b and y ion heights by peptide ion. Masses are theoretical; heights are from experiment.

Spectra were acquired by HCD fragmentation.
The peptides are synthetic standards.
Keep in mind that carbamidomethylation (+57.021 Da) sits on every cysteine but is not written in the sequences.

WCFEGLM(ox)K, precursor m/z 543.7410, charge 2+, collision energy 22
147.113 71 y1
294.148 54 y2
347.117 532 b2
407.232 16 y3
450.701 56 y7(2+)
464.254 164 y4
494.186 43 b3
593.296 175 y5
623.228 35 b4
680.250 5 b5
740.365 999 y6
793.334 18 b6
900.395 405 y7
940.369 28 b7

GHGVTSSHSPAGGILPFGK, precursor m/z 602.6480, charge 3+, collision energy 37
147.113 93 y1
195.088 609 b2
204.134 439 y2
252.109 202 b3
351.203 131 y3
382.178 102 b8(2+)
425.694 102 b9(2+)
430.255 85 y9(2+)
448.255 999 y4
452.225 27 b5
478.782 87 y10(2+)
538.249 47 b12(2+)
539.257 24 b6
561.340 160 y5
566.760 213 b13(2+)
623.302 46 b14(2+)
626.289 158 b7
731.445 45 y7
763.348 22 b8
788.466 168 y8
850.380 68 b9
859.504 157 y9
956.556 218 y10
1043.588 57 y11
1132.513 56 b13

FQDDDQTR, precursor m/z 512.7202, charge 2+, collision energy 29
175.119 128 y1
276.134 202 b2
276.167 32 y2
391.161 29 b3
404.225 48 y3
439.186 44 y7(2+)
634.279 156 y5
749.306 999 y6
877.365 126 y7

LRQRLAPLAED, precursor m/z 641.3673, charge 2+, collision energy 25
263.087 53 y2
474.809 87 b8(2+)
510.327 96 b9(2+)
544.261 251 y5
574.849 999 b10(2+)
738.473 111 b6
1012.542 94 y9

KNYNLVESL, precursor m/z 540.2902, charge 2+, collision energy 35
132.102 769 y1
219.134 999 y2
243.145 57 b2
260.629 13 b4(2+)
317.171 20 b5(2+)
348.177 54 y3
366.706 15 b6(2+)
406.208 77 b3
520.251 216 b4
633.336 624 b5
732.404 309 b6
861.446 186 b7
948.479 64 b8

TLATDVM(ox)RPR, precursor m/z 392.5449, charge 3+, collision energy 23
175.119 2 y1
215.139 89 b2
272.172 5 y2
286.176 6 b3
288.158 1 y4(2+)
337.692 33 y5(2+)
395.205 11 y6(2+)
445.729 90 y7(2+)
481.248 999 y8(2+)
502.251 1 b5
537.790 83 y9(2+)
575.308 1 y4
789.404 1 y6